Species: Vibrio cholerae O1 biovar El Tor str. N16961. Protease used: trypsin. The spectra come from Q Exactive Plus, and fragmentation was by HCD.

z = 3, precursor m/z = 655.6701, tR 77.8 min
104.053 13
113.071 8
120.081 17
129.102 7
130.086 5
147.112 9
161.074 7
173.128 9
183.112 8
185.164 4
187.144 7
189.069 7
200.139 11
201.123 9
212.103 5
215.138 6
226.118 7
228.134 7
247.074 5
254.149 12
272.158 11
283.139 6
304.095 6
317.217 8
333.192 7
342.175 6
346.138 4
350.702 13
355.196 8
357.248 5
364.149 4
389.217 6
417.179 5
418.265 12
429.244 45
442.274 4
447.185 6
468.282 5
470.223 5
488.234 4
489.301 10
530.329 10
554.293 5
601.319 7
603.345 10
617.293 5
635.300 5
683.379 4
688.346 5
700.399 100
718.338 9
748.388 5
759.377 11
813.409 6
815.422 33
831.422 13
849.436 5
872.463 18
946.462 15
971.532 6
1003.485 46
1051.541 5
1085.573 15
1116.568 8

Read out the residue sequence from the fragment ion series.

Neutral mass 1963.988 Da (precursor m/z 655.6701, 3+).

Here is the y series, read from the C-terminus and starting from water plus a proton (19.018):
y1 147.112: +128.094 = K
y3 317.217: +170.105 = a gap (could be A + V, or G + L/I, in either order)
y4 418.265: +101.048 = T
y5 489.301: +71.036 = A
y6 603.345: +114.044 = N
y7 700.399: +97.054 = P
y8 815.422: +115.023 = D
y9 946.462: +131.040 = M
y10 1003.485: +57.023 = G
y11 1116.568: +113.083 = L/I
What is left from the last y ion to MH+: 848.43 = a gap of unknown composition

b series | from N-terminus | start H+ (1.007):
b2 201.123: +200.116 = a gap (could be L/I + S, or T + V, in either order)
b3 272.158: +71.035 = A
b? 601.319: +329.161 = a gap of unknown composition
b? 748.388: +147.069 = F
b? 849.436: +101.048 = T

The steps fix [200.116 Da]A[329.161 Da]FTLGMDPNAT[170.105 Da]K, where a mass stands for residues that they leave open. Each L may be isoleucine.

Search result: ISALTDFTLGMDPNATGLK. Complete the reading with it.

Gap 200.116 -> IS (200.116)
Gap 329.161 -> LTD (329.159)
Gap 170.105 -> GL (170.106)
The whole peptide comes to 1963.992 Da, against 1963.988 measured.

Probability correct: 0.99
What each peak is: 147.112: y1; 317.217: y3; 418.265: y4; 489.301: y5; 603.345: y6; 700.399: y7; 350.702: y7^2+; 815.422: y8; 946.462: y9; 1003.485: y10; 1116.568: y11; 201.123: b2; 272.158: b3; 601.319: b6; 748.388: b7; 849.436: b8; 129.102: y1-H2O; 130.086: y1-NH3; 183.112: b2-H2O; 254.149: b3-H2O; 468.282: b5-H2O; 831.422: b8-H2O; 173.128: a2; 161.074: int GM-CO; 187.144: int LT-CO; 189.069: int GM; 212.103: int PN; 215.138: int LT; 247.074: int MD; 283.139: int PNA; 304.095: int GMD; 346.138: int TDF-H2O; 364.149: int TDF; 417.179: int LGMD; 554.293: int PNATGL; 104.053: immonium M; 120.081: immonium F